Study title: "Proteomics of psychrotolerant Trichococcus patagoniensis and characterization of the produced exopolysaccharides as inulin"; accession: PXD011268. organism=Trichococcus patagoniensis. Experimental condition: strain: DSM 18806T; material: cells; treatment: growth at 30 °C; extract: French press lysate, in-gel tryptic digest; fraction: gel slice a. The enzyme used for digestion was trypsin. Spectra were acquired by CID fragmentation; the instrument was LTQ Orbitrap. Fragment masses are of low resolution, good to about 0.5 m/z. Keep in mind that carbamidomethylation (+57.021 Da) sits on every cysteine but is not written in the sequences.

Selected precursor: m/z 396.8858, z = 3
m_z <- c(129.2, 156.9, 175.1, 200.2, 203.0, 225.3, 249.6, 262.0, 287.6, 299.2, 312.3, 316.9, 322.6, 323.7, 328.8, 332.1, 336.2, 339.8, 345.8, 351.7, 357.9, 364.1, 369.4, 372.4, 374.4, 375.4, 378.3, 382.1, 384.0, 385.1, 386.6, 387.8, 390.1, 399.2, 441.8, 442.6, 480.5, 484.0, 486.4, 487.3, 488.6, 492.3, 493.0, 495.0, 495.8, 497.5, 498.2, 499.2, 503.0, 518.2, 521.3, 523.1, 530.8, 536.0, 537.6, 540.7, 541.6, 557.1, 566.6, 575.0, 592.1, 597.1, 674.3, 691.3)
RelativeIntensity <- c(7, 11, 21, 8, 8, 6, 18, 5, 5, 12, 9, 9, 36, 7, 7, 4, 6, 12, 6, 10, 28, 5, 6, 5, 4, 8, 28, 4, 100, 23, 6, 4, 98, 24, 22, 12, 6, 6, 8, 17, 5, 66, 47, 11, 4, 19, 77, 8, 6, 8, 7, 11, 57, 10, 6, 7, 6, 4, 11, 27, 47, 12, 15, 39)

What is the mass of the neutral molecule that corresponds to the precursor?
The calculation (m/z − 1.00728) × 3 returns 1187.636 Da.

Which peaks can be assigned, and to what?
y1 = 175.1 | y2 = 312.3 | y3 = 399.2 | y4 = 498.2 | y4^2 = 249.6 | y5 = 597.1 | y5^2 = 299.2 | y10^2 = 530.8 | b5 = 521.3 | b6 = 592.1 | b7 = 691.3 | y3-17 = 382.1 | b2 or y3^2 = 200.2 | y4 M+1 = 499.2

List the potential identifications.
{"KAGYTAVVSHR": "confident, 99%"}

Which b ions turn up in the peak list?
b5, b6 and b7.